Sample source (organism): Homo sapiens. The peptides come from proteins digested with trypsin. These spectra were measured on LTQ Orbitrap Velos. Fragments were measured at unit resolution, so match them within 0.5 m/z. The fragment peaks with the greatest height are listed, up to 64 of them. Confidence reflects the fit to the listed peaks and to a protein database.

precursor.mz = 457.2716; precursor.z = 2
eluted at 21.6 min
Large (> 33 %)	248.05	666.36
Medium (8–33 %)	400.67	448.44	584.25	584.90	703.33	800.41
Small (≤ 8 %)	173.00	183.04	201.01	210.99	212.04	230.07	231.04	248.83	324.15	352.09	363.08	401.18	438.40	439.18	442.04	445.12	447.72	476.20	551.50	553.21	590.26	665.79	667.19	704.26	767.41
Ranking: {"LPLNLDTK": "99%"}
Mods: none
Chemical formula: C41H72N10O13
Calculated mass: 912.5280 Da
Error: +0.7 ppm
Bond coverage: 6 of 7
Measured neutral mass: 912.529 Da
Specificity: one end was not made by the enzyme
Residues whose order the peaks leave open: N4-L5
Fragment ions: 248.05 is y_2 +TK, 590.26 is y_5 +NLD, 703.33 is y_6 +L, 352.09 is y_6²⁺, 800.41 is y_7 +P, 400.67 is y_7²⁺, 210.99 is b_2 +LP, 551.50 is b_5 +LNL, 666.36 is b_6 +D, 767.41 is b_7 +T, 230.07 is y_2-H2O, 448.44 is parent-H2O²⁺, 667.19 is b_6+i, 704.26 is y_6+i